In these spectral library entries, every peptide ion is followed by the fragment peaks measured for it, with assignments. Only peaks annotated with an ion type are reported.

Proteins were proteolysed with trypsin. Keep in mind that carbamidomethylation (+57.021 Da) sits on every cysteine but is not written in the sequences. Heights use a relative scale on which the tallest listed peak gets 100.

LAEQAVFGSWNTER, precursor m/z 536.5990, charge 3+
• 101.071/7 immonium Q
• 102.055/5 immonium E
• 120.081/100 immonium F
• 143.117/9 AV-CO internal
• 157.133/17 a2
• 159.091/39 immonium W
• 171.112/6 AV internal
• 175.118/29 y1
• 177.102/4 FG-CO internal
• 185.128/15 b2
• 200.102/8 QA internal
• 201.087/8 AE internal
• 205.097/6 FG internal
• 240.097/9 EQ-H2O internal
• 246.123/6 SW-CO internal
• 258.107/7 EQ internal
• 274.118/7 SW internal
• 299.171/6 QAV internal
• 304.161/5 y2
• 311.133/10 AEQ-H2O internal
• 329.144/11 AEQ internal
• 344.654/5 y5-NH3++
• 400.181/9 AEQA internal
• 405.208/13 y3
• 442.228/7 b4
• 495.255/5 b5-H2O
• 502.225/8 y4-NH3
• 513.265/16 b5
• 519.250/39 y4
• 612.332/9 b6
• 705.330/21 y5
• 792.360/14 y6
• 831.369/6 y7-H2O
• 832.361/5 y7-NH3
• 849.383/37 y7
• 978.441/9 y8-H2O
• 996.450/25 y8
Reliability: high, 99%

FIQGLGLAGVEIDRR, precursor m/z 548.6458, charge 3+
• 101.071/11 immonium Q
• 102.055/7 immonium E
• 120.081/100 immonium F
• 143.118/16 GL-CO internal
• 157.133/8 LA-CO internal
• 158.092/6 y1-NH3
• 171.112/7 GL internal
• 175.118/49 y1
• 185.128/8 LA internal
• 228.133/7 GLG internal
• 233.164/56 a2
• 261.159/14 b2
• 299.170/6 IQG internal
• 331.219/26 y2
• 422.733/7 y7++
• 458.253/8 y8++
• 514.793/5 y9++
• 543.305/18 y10++
• 628.357/31 y12++
• 683.379/8 y13-H2O++
• 683.874/39 y13-NH3++
• 692.387/40 y13++
• 827.436/6 y7-NH3
• 898.470/7 y8-NH3
Reliability: high, 99%